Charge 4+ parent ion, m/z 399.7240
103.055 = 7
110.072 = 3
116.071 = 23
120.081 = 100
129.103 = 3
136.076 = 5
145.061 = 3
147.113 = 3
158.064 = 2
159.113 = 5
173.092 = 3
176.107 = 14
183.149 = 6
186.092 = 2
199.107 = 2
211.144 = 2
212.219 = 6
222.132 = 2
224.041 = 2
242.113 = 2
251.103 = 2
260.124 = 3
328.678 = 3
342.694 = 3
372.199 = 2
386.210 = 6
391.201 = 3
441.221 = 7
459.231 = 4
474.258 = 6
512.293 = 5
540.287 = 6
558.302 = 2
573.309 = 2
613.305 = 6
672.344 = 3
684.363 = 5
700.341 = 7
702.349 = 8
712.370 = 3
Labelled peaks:
129.103	y1-H2O+
147.113	y1+
342.694	y6++
372.199	b4+
391.201	b9-H2O++
441.221	b5-H2O+
459.231	b5+
474.258	y4+
540.287	b6-H2O+
558.302	b6+
702.349	b8+
Proposed peptide: RSGASVSGPIPLPTEK
Assignment confidence: 0.90
Formula: C69H118N20O23 | Share of listed intensity explained: 17% | Measured neutral mass: 1594.867 Da | Order not fixed by the main ion series: R1-A4, S7-G8, P9-I10, P11-L12, P13-E15

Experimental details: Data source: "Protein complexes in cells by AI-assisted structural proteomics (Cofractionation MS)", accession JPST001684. The origin of the sample is Bacillus subtilis subsp. subtilis str. 168. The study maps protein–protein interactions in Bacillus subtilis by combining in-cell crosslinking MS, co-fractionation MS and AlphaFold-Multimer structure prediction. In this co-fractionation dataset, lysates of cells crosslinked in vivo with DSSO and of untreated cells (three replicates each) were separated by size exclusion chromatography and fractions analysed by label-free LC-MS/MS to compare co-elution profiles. Proteolysis: trypsin. Instrument used: Q Exactive.